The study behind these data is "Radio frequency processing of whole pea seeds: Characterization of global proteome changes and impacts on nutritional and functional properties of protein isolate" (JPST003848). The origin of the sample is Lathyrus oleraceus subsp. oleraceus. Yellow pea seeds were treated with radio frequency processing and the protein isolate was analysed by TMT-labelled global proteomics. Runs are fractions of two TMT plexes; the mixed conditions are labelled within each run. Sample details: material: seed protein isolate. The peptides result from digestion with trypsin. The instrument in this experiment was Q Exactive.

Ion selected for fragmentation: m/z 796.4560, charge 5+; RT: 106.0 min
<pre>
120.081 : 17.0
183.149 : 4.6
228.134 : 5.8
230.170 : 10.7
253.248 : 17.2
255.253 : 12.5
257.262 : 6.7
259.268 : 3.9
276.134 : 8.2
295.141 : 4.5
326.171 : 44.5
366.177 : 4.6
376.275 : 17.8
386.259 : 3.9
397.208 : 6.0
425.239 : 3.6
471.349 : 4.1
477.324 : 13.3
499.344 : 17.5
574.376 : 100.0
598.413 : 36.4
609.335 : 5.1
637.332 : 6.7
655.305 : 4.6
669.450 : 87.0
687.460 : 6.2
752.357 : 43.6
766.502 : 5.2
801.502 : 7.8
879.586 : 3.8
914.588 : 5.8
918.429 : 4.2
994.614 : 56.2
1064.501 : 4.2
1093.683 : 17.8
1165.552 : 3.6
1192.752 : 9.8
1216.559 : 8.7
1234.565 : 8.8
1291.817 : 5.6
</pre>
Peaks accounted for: 376.28 is y1, 477.32 is y2, 574.38 is y3, 687.46 is y4, 801.50 is y5, 914.59 is y6, 386.26 is b2, 499.34 is b3, 598.41 is b4, 669.45 is b5, 766.50 is b6, 879.59 is b7, 994.61 is b8, 1093.68 is b9, 1192.75 is b10, 1291.82 is b11, 471.35 is a3, 228.13 is internal QV, 276.13 is internal FQ, 326.17 is internal PID, 366.18 is internal PPGN, 397.21 is internal APID, 425.24 is internal PIDV, 120.08 is imm F, 230.17 is intact tag
Best hit: (tmt)-VGLVAPIDVVVPPGNTGLDPSQTSFFQVLNIPTK(tmt) (confidence 90%)
Modifications: a TMT 6/10/11-plex tag on the N-terminus and a TMT 6/10/11-plex tag on K34
Theoretical neutral mass: 3977.2283 Da
Precursor mass error: +3.8 ppm
Cleavages seen: 16 of 33
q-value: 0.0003
Observed mass: 3977.244 Da